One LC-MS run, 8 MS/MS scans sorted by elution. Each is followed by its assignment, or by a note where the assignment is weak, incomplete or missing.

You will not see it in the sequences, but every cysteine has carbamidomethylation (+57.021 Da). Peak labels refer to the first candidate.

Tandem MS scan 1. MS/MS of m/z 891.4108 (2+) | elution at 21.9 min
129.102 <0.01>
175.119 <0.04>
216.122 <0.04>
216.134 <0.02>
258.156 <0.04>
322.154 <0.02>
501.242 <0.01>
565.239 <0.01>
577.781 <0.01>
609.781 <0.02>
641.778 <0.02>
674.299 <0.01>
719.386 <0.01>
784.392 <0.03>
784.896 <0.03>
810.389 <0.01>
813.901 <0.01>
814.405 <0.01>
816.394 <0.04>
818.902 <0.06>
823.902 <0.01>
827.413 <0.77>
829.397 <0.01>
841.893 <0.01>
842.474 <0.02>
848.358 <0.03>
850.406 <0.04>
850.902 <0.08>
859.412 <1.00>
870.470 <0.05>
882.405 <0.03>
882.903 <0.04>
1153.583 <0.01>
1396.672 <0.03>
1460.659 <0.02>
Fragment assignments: 175.12 is y1 +R, 322.15 is y2 +M(ox), 565.24 is y4 +NE, 641.78 is y10^2, 870.47 is b7, 1460.66 is b12, 258.16 is y2-CH4SO, 501.24 is y4-CH4SO, 848.36 is y7-CH4SO, 609.78 is y10-CH4SO^2, 1153.58 is b10-CH4SO, 1396.67 is b12-CH4SO, 842.47 is a7, 859.41 is precursor-CH4SO^2, 882.41 is precursor-H2O^2, 882.90 is precursor-NH3^2
Call: KIEEVRDAM(ox)ENEM(ox)R
Conf.: high, 90%
Calculated monoisotopic mass: 1780.8084 Da
Share of listed intensity explained: 53%
Source protein: MICOS complex subunit MIC60 (IMMT, Q16891)

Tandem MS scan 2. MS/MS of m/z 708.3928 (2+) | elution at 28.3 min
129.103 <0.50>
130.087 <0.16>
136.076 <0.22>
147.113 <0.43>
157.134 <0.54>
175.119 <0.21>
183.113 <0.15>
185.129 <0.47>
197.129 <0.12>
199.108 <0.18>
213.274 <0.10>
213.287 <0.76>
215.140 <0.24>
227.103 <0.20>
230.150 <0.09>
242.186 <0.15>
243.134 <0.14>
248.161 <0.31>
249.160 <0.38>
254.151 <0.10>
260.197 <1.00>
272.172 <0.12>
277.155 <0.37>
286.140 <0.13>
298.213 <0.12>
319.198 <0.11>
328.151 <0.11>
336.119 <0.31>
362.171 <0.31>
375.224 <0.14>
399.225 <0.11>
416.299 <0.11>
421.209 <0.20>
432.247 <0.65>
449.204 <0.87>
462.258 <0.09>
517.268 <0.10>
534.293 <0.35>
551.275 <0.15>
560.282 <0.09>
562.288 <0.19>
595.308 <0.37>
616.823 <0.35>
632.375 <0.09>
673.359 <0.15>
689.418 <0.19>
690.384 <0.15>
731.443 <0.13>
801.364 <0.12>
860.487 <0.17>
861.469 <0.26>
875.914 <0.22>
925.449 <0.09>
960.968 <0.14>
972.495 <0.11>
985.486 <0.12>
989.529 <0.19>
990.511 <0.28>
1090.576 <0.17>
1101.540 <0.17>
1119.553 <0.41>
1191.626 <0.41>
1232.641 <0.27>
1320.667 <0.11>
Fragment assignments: no assignments
Call: unassigned

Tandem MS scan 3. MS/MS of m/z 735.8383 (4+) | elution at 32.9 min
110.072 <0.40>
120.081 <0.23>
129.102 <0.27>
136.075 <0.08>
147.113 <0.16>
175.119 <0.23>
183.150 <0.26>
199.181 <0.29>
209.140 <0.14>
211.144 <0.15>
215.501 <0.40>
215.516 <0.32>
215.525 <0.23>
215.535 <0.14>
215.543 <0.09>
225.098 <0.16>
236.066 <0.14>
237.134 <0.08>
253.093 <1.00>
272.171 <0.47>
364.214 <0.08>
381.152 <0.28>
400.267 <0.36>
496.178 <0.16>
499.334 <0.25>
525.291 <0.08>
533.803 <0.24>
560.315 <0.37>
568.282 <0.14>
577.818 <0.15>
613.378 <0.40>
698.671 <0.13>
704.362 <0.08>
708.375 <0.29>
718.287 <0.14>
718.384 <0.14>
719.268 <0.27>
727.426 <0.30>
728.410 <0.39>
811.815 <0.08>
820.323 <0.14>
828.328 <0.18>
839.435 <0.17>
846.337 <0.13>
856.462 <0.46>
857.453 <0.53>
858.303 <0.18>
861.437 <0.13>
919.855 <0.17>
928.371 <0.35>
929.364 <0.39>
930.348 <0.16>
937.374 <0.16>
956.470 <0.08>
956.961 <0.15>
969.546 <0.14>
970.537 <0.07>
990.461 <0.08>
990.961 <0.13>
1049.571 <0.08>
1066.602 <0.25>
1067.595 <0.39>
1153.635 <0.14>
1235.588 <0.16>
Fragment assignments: no assignments
Call: unidentified

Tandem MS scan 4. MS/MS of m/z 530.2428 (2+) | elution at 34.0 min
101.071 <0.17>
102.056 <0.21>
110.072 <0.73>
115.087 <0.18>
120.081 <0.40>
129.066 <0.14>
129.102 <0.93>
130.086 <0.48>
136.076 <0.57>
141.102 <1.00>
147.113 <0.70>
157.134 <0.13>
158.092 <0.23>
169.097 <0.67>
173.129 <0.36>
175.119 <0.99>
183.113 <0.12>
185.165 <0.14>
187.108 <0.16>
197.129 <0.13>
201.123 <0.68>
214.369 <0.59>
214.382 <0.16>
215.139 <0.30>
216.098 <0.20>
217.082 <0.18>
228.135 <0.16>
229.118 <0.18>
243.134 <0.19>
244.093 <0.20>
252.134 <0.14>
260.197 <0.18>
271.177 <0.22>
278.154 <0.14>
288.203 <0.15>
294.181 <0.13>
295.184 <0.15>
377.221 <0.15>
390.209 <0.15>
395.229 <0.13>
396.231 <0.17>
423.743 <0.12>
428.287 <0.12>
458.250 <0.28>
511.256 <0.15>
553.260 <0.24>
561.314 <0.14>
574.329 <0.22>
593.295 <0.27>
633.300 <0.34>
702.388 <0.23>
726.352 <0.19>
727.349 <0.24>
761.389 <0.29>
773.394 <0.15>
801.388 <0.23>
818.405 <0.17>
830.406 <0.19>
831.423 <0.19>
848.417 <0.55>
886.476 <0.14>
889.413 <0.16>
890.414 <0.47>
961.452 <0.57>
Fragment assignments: no assignments
Call: unassigned

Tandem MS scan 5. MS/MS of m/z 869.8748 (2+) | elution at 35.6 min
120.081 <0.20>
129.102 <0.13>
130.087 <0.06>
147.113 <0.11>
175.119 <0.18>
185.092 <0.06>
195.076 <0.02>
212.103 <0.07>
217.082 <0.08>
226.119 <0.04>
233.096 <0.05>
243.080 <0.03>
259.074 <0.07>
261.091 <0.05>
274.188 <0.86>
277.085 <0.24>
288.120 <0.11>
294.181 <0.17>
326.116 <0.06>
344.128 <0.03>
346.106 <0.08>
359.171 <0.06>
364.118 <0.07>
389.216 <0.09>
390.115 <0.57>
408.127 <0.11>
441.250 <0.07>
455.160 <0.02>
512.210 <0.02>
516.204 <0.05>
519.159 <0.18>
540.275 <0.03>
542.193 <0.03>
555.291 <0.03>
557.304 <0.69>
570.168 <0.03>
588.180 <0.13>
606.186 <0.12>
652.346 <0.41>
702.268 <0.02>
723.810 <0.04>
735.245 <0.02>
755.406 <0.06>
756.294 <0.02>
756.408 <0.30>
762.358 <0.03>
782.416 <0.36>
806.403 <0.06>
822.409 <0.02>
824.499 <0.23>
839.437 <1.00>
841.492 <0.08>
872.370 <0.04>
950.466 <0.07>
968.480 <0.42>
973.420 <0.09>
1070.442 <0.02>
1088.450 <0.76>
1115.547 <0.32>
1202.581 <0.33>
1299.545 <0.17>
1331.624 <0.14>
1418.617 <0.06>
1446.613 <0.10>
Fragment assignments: 175.12 is y1 +R, 274.19 is y2 +V, 389.22 is y3 +D, 557.30 is y5 +PA, 782.42 is y7 +PQ, 839.44 is y8 +G, 968.48 is y9 +E, 1115.55 is y10 +F, 1202.58 is y11 +S, 1331.62 is y12 +E, 261.09 is b2 +EM, 408.13 is b3 +M(ox), 540.28 is y5-NH3, 822.41 is y8-NH3, 950.47 is y9-H2O, 243.08 is b2-H2O, 344.13 is b3-CH4SO, 390.12 is b3-H2O, 519.16 is b4-H2O, 606.19 is b5-H2O, 233.10 is a2, 217.08 is internal ES, 226.12 is internal PQ, 259.07 is internal M(ox)E-H2O, 277.09 is internal M(ox)E, 346.11 is internal M(ox)ES-H2O, 364.12 is internal M(ox)ES, 120.08 is Imm-F
Call: EMM(ox)ESFEGPQPADVR
Conf.: low, 50%
Also possible: EM(ox)MESFEGPQPADVR (low, 45%)
These differ only in where the modification sits.
Source protein: RNA-binding protein 5 (RBM5, P52756)

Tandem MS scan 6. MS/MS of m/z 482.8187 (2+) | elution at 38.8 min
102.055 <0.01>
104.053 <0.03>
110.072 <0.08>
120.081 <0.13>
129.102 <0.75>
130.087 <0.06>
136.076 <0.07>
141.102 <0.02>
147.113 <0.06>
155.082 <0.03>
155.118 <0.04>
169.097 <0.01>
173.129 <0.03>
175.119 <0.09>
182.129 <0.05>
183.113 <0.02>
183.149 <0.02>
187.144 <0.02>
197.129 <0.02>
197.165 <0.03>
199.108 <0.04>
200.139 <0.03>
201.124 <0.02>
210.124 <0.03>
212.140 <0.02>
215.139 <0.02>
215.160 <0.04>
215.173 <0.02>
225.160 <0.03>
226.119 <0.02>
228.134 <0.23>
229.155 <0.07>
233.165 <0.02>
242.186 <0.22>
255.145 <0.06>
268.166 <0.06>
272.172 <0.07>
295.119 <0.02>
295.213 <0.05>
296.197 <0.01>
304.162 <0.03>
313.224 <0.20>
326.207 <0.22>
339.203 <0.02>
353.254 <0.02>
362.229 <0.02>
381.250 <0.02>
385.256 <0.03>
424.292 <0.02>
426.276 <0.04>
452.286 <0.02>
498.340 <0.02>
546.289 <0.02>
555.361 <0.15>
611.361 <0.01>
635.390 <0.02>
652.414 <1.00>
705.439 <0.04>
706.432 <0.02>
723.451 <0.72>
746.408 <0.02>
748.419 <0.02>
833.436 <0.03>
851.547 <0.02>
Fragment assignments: 175.12 is y1 +R, 272.17 is y2 +P, 385.26 is y3 +L, 498.34 is y4 +L, 723.45 is y6 +PQ, 362.23 is y6^2, 242.19 is b2 +KL, 255.15 is y2-NH3, 706.43 is y6-NH3, 225.16 is b2-NH3, 339.20 is internal LPQ, 452.29 is internal LPQL
Call: KLPQLLPR
Conf.: high, 85%
Calculated monoisotopic mass: 963.6229 Da
Share of listed intensity explained: 25%
Source protein: DNA-binding protein RFX5 isoform X1 (rfx5, A0AC58I007)

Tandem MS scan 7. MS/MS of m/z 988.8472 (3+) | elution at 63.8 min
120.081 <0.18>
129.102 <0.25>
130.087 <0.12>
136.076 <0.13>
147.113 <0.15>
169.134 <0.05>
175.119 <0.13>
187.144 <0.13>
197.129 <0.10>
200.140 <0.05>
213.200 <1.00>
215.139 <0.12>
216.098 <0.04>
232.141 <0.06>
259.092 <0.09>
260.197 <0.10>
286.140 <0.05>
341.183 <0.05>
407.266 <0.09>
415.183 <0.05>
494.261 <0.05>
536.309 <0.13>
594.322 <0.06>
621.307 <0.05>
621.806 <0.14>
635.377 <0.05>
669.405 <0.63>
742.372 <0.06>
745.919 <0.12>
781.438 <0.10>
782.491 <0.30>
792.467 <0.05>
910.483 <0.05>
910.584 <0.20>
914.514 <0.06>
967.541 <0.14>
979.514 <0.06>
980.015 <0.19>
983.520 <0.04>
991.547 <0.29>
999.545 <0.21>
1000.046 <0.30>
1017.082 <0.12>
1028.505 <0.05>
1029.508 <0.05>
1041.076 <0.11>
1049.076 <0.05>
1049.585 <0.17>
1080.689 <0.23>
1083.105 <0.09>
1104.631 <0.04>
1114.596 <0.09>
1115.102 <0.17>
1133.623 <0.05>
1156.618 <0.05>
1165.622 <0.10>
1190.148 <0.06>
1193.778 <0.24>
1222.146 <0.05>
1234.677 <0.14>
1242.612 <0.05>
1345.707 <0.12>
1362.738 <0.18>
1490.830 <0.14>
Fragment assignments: 175.12 is y1 +R, 232.14 is y2 +G, 669.41 is y6, 782.49 is y7 +L, 910.58 is y8 +K, 1080.69 is y10 +GL, 1193.78 is y11 +L, 792.47 is y15^2, 999.55 is y19^2, 1049.08 is y20^2 +V, 1114.60 is y21^2 +M, 1222.15 is y23^2 +NT, 215.14 is b2 +LT, 967.54 is y19-CH4SO^2, 1017.08 is y20-CH4SO^2, 1156.62 is y22-NH3^2, 1190.15 is y23-CH4SO^2, 197.13 is b2-H2O, 341.18 is b4-H2O, 187.14 is a2, 136.08 is Imm-Y, 1000.05 is y19^2 M+1, 1115.10 is y21^2 M+1
Call: LTGSYNTMVGNNEGSM(ox)VLGLKLPNLLGR
Conf.: high, 85%
Calculated monoisotopic mass: 2963.5209 Da
Share of listed intensity explained: 42%
Source protein: Sorting and assembly machinery component 50 homolog (SAMM50, Q9Y512)

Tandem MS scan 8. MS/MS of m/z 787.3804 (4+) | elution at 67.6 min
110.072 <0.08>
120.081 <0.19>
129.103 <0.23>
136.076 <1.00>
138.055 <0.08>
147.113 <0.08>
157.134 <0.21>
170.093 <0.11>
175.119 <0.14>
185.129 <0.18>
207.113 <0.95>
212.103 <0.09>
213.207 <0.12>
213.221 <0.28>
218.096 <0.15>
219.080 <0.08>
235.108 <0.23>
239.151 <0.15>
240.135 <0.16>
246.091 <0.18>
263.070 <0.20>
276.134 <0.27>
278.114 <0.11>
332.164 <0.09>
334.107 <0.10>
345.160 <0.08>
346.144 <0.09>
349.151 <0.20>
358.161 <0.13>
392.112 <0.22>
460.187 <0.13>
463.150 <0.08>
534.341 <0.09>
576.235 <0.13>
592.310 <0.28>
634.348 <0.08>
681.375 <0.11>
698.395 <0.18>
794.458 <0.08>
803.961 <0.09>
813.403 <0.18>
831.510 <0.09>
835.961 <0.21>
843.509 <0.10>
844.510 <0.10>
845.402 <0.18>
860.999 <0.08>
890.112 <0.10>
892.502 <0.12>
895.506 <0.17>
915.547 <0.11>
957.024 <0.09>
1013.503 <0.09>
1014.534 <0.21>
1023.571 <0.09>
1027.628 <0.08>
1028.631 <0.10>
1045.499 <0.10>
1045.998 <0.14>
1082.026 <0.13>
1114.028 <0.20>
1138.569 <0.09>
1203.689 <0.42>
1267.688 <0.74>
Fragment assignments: 147.11 is y1 +K, 592.31 is y5, 845.40 is y13^2, 1045.50 is y17^2, 1114.03 is y18^2 +H, 235.11 is b2 +AY, 349.15 is b3 +N, 129.10 is y1-H2O, 813.40 is y13-CH4SO^2, 1013.50 is y17-CH4SO^2, 1082.03 is y18-CH4SO^2, 207.11 is a2, 345.16 is internal NMV, 346.14 is internal MVD, 460.19 is internal NMVD, 110.07 is Imm-H, 120.08 is Imm-F, 136.08 is Imm-Y, 1046.00 is y17^2 M+1
Call: AYNMVDIIHSVVDEREFFEIM(ox)PNYAK
Conf.: high, 90%
Calculated monoisotopic mass: 3145.4889 Da
Share of listed intensity explained: 40%
Source protein: Propionyl-CoA carboxylase beta chain, mitochondrial (PCCB, P05166)

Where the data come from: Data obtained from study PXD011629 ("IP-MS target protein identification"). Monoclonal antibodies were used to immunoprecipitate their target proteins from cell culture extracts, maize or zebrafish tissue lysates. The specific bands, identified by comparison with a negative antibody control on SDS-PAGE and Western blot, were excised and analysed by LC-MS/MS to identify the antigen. Conditions of this sample: material: SDS-PAGE gel band of immunoprecipitate; treatment: immunoprecipitation with monoclonal antibody; extract: antibody pull-down, in-gel digest. Peptides were produced with trypsin as the protease. Peptides were fragmented with HCD.